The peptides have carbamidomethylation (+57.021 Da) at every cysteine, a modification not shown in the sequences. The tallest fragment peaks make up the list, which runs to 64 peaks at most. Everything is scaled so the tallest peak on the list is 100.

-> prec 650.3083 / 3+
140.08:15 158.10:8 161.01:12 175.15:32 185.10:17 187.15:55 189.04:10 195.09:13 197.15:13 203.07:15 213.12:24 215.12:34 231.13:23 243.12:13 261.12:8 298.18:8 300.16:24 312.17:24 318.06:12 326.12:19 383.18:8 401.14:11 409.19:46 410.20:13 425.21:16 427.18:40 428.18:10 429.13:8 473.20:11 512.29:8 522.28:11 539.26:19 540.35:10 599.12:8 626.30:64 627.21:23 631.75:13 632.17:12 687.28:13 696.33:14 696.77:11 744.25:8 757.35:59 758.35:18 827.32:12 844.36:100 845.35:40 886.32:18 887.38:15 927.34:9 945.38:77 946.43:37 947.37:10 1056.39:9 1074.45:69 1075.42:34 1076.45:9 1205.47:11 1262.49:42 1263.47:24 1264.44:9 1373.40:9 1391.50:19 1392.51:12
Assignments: 175.15 (y1) | 312.17 (y2) | 425.21 (y3) | 539.26 (y4) | 626.30 (y5) | 757.35 (y6) | 844.36 (y7) | 945.38 (y8) | 473.20 (y8^2) | 1074.45 (y9) | 1205.47 (y10) | 1262.49 (y11) | 631.75 (y11^2) | 1391.50 (y12) | 696.33 (y12^2) | 231.13 (b2) | 687.28 (b6) | 158.10 (y1-NH3) | 522.28 (y4-NH3) | 827.32 (y7-NH3) | 326.12 (b3-H2O) | 427.18 (b4-H2O) | 203.07 (a2) | 213.12 (y3^2 or b2-H2O) | 428.18 (b4-H2O 13C) | 627.21 (y5 13C) | 758.35 (y6 13C) | 845.35 (y7 13C) | 946.43 (y8 13C) | 1075.42 (y9 13C) | 1263.47 (y11 13C) | 1392.51 (y12 13C)
Sequence: ETLTLEGMETSMSNLHR
Probability correct: 99%
PTMs: none
Chemical formula: C79H133N23O30S2
Calculated mass: 1947.9030 Da
Share of listed intensity explained: 67%
Bonds covered: 13 of 16
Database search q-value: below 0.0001
Order taken from the database: E1-T2, L3-L5

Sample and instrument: Organism(s): Trichodesmium erythraeum IMS101. Sample details: strain: IMS101. The digestion used trypsin. MS instrument: Orbitrap Fusion. Fragment tolerance: 0.5 m/z.